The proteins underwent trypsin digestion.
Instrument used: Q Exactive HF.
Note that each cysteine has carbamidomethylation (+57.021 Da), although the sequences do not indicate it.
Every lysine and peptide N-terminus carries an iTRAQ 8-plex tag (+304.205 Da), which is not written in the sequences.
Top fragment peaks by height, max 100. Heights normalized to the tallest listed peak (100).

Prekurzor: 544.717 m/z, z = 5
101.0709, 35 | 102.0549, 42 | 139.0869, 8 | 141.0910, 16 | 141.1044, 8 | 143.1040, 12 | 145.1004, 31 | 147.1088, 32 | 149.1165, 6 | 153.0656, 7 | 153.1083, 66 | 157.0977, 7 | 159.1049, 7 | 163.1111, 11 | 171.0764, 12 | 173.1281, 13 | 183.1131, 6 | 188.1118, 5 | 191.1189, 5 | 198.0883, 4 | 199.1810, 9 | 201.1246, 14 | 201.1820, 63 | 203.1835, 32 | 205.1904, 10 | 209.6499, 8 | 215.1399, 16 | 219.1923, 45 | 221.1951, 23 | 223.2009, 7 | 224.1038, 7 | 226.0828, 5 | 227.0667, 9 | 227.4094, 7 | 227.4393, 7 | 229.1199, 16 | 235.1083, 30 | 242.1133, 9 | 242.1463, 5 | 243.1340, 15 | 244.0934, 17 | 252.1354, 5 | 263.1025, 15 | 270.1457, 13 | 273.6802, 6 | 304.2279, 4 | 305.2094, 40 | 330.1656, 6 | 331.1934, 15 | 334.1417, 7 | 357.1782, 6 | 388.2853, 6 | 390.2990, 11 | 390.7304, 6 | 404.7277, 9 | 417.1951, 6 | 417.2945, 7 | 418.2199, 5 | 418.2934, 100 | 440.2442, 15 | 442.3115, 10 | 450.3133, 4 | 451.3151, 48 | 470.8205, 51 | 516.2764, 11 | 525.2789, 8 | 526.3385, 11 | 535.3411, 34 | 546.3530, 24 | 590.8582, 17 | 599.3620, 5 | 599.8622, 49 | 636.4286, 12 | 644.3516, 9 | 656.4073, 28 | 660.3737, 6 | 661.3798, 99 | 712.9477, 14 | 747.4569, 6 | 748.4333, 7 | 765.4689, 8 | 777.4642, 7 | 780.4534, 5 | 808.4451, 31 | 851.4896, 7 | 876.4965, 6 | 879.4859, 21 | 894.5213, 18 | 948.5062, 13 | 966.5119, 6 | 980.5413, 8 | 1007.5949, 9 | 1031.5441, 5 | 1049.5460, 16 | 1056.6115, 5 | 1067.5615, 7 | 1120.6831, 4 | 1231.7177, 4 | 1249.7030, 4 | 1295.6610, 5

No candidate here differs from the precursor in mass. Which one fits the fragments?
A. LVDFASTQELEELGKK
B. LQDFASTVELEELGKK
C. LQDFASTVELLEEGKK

(C)
Ion types: b and y; matched: 8 for A, 14 for B and 16 for C.

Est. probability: 99%
Fragment ions: 451.3151: y1, 442.3115: y2^2+, 470.8205: y3^2+, 535.3411: y4^2+, 599.8622: y5^2+, 656.4073: y6^2+, 712.9477: y7^2+, 777.4642: y8^2+, 418.2934: b1, 546.3530: b2, 661.3798: b3, 808.4451: b4, 879.4859: b5, 966.5119: b6, 1067.5615: b7, 1295.6610: b9, 526.3385: y4-H2O^2+, 590.8582: y5-H2O^2+, 644.3516: b3-NH3, 948.5062: b6-H2O, 1049.5460: b7-H2O, 390.2990: a1, 780.4534: a4, 851.4896: a5, 330.1656: int. TVE, 417.1951: int. STVE, 101.0709: immonium Q, 102.0549: immonium E, 305.2094: tag ion